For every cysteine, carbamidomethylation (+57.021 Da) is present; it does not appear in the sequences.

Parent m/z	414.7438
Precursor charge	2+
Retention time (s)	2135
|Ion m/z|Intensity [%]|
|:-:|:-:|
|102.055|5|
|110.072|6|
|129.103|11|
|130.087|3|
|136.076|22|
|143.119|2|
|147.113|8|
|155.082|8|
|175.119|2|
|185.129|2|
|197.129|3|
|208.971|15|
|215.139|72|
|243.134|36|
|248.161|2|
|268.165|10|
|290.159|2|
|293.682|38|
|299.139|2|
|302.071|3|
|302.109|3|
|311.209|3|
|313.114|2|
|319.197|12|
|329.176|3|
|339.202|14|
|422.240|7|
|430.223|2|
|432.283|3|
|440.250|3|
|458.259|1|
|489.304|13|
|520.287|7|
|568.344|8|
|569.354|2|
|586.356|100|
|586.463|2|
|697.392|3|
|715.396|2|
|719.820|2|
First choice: IEPGIATK
Certainty: 80%
Alternative assignments: IEPGLATK, 20%
I/L variants: identical fragment masses.
Neutral mass: 827.473 Da
Marked peaks (top candidate):
- 102.055: imm(E)
- 129.103: y1-H2O
- 130.087: y1-NH3
- 147.113: y1
- 155.082: int(PG)
- 185.129: int(IA)
- 215.139: a2
- 243.134: b2
- 248.161: y2
- 268.165: int(PGI)
- 293.682: y6++
- 319.197: y3
- 339.202: int(PGIA)
- 432.283: y4
- 440.250: int(PGIAT)
- 489.304: y5
- 568.344: y6-H2O
- 586.356: y6
- 697.392: y7-H2O
- 715.396: y7

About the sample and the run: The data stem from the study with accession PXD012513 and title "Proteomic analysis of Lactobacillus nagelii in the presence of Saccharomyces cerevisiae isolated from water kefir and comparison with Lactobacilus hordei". Experimental condition: organism: Liquorilactobacillus hordei; strain: TMW 1.1822; material: whole culture cells; treatment: none (single culture); time: 10 hour; medium: water kefir medium. Protease used: trypsin. For these measurements the instrument was Q Exactive HF and fragmentation was done by HCD.